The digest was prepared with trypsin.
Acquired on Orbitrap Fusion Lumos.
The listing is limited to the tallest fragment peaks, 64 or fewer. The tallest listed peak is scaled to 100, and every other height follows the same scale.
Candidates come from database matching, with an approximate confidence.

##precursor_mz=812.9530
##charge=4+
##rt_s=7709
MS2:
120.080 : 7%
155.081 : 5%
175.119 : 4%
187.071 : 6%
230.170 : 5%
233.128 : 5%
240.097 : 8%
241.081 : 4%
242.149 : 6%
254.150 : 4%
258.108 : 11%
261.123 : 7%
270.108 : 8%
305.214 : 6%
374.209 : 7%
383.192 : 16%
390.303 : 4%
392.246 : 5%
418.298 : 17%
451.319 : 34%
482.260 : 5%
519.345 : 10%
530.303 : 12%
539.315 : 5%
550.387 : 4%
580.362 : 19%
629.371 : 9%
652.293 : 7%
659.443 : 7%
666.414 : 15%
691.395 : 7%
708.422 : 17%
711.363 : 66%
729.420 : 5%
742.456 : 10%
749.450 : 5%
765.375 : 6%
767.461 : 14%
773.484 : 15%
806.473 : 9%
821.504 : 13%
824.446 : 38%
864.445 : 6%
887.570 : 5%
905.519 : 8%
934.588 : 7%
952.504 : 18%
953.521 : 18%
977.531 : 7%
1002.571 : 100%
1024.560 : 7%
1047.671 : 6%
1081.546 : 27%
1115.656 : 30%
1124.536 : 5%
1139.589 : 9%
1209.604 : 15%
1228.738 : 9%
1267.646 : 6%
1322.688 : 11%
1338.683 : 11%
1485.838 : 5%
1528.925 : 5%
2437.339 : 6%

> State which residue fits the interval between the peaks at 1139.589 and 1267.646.
Here the gap is 128.057, a match for glutamine (Q) with its residue mass of 128.059.

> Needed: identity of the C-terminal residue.
That is lysine (K).

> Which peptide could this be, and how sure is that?
(+304.21)-ITFTGEADQAPGVEPGDIVLLLQEK(+304.21) (confidence 0.99)

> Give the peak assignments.
120.08 immonium F, 240.10 GEA-H2O internal, 254.15 PGV internal, 258.11 GEA internal, 270.11 PGD internal, 305.21 cleaved tag, 383.19 PGVE internal, 390.30 a1, 418.30 b1, 451.32 y1, 482.26 PGDIV internal, 519.35 b2, 580.36 y2, 666.41 b3, 691.40 y3-NH3, 708.42 y3, 749.45 b4-H2O, 767.46 b4, 806.47 b5-H2O, 821.50 y4, 934.59 y5, 953.52 b6, 1024.56 b7, 1047.67 y6, 1139.59 b8, 1267.65 b9, 1338.68 b10, 1528.93 y11